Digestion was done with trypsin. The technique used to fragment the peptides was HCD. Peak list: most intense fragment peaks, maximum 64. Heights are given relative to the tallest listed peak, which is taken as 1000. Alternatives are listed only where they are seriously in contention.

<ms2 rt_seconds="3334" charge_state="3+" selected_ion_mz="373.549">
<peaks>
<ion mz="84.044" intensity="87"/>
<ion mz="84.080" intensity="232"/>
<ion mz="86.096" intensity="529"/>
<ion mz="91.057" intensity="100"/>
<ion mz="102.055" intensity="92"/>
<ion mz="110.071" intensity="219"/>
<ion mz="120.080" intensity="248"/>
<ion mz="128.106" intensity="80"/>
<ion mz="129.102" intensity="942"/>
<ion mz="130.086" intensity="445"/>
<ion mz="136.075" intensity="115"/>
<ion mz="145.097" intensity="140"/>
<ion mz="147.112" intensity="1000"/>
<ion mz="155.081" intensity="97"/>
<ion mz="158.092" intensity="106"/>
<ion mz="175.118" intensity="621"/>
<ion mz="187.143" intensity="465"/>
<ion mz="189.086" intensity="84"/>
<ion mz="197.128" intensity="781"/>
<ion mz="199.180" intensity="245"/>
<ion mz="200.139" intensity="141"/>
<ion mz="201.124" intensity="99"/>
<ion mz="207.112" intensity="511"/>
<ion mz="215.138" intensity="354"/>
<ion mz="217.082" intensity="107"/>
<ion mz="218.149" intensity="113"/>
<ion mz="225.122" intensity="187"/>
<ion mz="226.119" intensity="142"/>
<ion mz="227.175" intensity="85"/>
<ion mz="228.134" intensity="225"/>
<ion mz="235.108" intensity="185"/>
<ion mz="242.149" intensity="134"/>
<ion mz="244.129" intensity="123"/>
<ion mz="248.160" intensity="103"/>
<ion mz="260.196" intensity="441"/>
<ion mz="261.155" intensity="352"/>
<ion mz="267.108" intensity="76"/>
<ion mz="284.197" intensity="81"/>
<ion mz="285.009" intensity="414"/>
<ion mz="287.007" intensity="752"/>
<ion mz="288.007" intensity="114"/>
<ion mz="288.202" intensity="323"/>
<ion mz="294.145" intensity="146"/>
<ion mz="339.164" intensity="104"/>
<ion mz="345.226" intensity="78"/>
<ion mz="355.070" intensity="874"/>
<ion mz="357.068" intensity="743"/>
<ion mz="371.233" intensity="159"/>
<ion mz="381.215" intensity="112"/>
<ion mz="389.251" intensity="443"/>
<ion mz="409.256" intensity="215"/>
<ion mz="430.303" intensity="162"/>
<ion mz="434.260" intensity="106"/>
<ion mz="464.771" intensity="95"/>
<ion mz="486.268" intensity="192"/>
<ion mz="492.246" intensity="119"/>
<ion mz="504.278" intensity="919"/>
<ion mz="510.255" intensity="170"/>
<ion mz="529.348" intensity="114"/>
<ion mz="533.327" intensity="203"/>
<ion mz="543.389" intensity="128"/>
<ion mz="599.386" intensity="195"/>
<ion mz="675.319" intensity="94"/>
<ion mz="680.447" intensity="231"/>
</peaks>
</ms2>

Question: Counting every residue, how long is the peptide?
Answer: A total of 10 residues.

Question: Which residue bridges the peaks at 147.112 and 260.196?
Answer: The gap comes to 113.084. The residue that fits is leucine or isoleucine (L/I), residue mass 113.084.

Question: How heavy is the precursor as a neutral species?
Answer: Take the m/z, subtract 1.00728, multiply what remains by 3, and you get 1117.625 Da.

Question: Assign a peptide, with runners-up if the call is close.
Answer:
  ATEHHLGLLK (99%)

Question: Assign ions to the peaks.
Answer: 84.044 (Imm-E-18) | 84.080 (Imm-K-17) | 86.096 (Imm-L/I) | 102.055 (Imm-E) | 110.071 (Imm-H) | 129.102 (y1-18) | 130.086 (y1-17) | 145.097 (a2) | 147.112 (y1) | 155.081 (b2-18) | 187.143 (y3^2) | 260.196 (y2) | 284.197 (int(LGL)) | 409.256 (y7^2) | 430.303 (y4) | 464.771 (y8-18^2) | 543.389 (y5) | 680.447 (y6)

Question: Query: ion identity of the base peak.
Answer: That's y1 at m/z 147.112, in other words the last residue (K), charge 1+.

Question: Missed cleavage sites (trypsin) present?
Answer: Zero.